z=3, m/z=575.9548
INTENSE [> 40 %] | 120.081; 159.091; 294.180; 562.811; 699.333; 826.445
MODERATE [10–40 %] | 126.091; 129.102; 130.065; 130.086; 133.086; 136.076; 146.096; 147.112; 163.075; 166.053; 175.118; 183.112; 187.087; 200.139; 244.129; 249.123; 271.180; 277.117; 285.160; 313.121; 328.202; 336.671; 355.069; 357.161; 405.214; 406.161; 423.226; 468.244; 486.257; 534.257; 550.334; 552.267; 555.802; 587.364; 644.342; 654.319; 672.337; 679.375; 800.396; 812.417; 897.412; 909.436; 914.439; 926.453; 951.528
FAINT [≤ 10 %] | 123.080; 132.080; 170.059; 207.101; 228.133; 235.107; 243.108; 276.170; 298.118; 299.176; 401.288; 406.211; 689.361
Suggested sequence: KDELWQNIFEEFK [confident, 99%]
PTMs: none
Elemental formula: C81H116N18O24
Calculated monoisotopic mass: 1724.8410 Da
Precursor mass error: +0.9 ppm
Share of listed intensity explained: 60%
Cleavages seen: 11 of 12
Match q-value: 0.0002
Source protein: GH07914p (BG:DS00941.11, Q961T9)
Location: 95-107
Neutral mass: 1724.843 Da
Peaks accounted for:
147.112: y1
294.180: y2
423.226: y3
552.267: y4
699.333: y5
812.417: y6
926.453: y7
244.129: b2
187.087: b3^2
486.257: b4
672.337: b5
336.671: b5^2
800.396: b6
914.439: b7
129.102: y1-H2O
130.086: y1-NH3
276.170: y2-H2O
405.214: y3-H2O
534.257: y4-H2O
909.436: y7-NH3
468.244: b4-H2O
654.319: b5-H2O
897.412: b7-NH3
644.342: a5
200.139: internal-NI-CO
228.133: internal-NI
243.108: internal-QN
249.123: internal-FE-CO
277.117: internal-FE
406.161: internal-FEE
120.081: imm(F)
159.091: imm(W)

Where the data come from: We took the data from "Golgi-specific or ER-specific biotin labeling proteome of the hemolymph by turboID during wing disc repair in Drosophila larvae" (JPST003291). This one is from Drosophila melanogaster. The sample: material: larval hemolymph; genotype: fat body Mgat2-V5-TurboID (Golgi-targeted); treatment: wing disc ablation. Proteolysis: trypsin. The spectra come from Q Exactive, and fragmentation was by HCD.